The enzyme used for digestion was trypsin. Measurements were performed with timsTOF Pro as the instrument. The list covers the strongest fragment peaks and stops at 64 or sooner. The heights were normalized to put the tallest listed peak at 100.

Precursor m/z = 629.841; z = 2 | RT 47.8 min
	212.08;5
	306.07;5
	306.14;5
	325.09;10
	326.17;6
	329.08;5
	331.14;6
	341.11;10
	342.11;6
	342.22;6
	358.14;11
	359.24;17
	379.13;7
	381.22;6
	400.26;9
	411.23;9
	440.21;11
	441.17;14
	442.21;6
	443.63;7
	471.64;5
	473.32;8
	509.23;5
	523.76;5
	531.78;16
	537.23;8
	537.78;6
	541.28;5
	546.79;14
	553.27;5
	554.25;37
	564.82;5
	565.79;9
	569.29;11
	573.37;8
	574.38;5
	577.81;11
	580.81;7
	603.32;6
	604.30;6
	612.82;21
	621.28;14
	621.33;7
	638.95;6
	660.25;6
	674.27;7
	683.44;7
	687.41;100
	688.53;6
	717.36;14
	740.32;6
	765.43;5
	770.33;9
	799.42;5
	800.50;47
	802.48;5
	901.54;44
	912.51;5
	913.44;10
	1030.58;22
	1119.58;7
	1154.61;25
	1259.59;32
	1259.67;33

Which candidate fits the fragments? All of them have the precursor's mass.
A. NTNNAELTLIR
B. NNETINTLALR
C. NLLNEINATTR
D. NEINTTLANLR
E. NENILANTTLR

Answer: B (NNETINTLALR).

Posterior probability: 0.99
Peak annotations:
b3-NH3: 341.11
y3-NH3: 342.22
b3: 358.14
y3: 359.24
b4-H2O: 441.17
b5-H2O: 554.25
y5: 573.37
p-NH3 2+: 621.33
y6: 687.41
b7-NH3: 770.33
y7: 800.50
y8: 901.54
y9: 1030.58